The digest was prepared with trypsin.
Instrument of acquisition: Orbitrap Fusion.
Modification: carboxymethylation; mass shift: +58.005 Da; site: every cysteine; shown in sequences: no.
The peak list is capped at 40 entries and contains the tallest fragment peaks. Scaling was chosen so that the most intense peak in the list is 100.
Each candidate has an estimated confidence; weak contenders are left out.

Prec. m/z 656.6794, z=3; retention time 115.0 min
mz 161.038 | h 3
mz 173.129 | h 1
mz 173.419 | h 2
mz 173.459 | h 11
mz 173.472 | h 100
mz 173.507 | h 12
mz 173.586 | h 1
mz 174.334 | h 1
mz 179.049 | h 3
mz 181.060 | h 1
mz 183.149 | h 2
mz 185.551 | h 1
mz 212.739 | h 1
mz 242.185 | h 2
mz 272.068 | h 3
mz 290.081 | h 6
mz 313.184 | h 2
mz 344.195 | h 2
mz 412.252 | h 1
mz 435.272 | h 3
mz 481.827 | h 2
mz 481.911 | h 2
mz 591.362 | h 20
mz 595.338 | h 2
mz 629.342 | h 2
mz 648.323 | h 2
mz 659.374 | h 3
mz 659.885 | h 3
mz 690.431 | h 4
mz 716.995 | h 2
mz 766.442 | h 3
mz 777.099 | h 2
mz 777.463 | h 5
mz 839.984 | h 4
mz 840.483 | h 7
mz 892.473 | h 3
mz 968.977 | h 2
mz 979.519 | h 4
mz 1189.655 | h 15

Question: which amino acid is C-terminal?
R = arginine.

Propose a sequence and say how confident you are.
{"CQFTLKPISDSVGVFLR": "secure"}

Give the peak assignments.
b2-H2O = 272.068, b2 = 290.081, y3 = 435.272, y5 = 591.362, y11(2+) = 595.338, y12(2+) = 659.374, y6 = 690.431, y14(2+) = 766.442, y7 = 777.463, y15(2+) = 839.984, y15(2+) 13C = 840.483, y8 = 892.473, y9 = 979.519, y11 = 1189.655

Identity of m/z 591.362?
m/z 591.362 is due to y5, that is, the last 5 residues (GVFLR), charge 1+.